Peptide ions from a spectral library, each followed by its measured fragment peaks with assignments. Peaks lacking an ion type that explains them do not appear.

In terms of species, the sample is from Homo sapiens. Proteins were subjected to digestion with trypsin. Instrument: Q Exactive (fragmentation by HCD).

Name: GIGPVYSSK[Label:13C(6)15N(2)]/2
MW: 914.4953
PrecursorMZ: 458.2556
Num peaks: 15
127.087 16 internal GP-28
137.117 10 y1-18
143.118 100 a2
155.082 17 internal GP
155.127 9 y1
171.113 20 b2
242.159 9 y2
254.151 8 internal GPV
329.191 21 y3
344.692 12 y6^2+
449.249 9 prec-18^2+
492.256 29 y4
591.321 16 y5
688.375 7 y6
745.398 48 y7
Assignment confidence: high

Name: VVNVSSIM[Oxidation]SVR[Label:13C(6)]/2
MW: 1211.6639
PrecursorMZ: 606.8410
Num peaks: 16
171.150 91 a2
181.139 13 y1
186.124 46 internal VN-28
199.145 52 b2
214.119 34 internal VN
313.188 67 b3
367.239 9 y3
450.279 10 y4-64
650.396 16 y6-64
714.394 23 y6
737.428 69 y7-64
801.426 100 y7
836.496 20 y8-64
900.493 26 y8
950.538 50 y9-64
1014.538 54 y9
Assignment confidence: high

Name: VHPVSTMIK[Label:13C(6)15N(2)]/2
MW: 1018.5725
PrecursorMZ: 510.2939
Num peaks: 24
104.053 4 M immonium
110.072 34 H immonium
137.117 9 y1-18
155.127 14 y1
169.134 8 internal PV-28
197.129 5 internal PV
209.140 32 a2
237.135 100 b2
268.211 15 y2
284.161 8 internal PVS
302.117 4 internal STM-18
320.129 3 internal STM
385.208 12 internal PVST
392.231 4 y7^2+
399.253 6 y3
451.756 3 y8-18^2+
460.760 12 y8^2+
500.300 5 y4
516.249 16 internal PVSTM
587.332 12 y5
629.333 9 internal PVSTMI
686.397 5 y6
765.441 3 y7-18
783.453 87 y7
Assignment confidence: high

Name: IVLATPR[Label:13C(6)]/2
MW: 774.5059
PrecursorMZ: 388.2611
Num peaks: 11
157.134 7 internal LA-28
181.139 13 y1
185.129 4 internal LA
185.165 68 a2
213.160 23 b2
326.247 4 b3
362.213 14 y3-17
379.241 21 y3
450.277 21 y4
563.362 100 y5
662.427 8 y6
Assignment confidence: high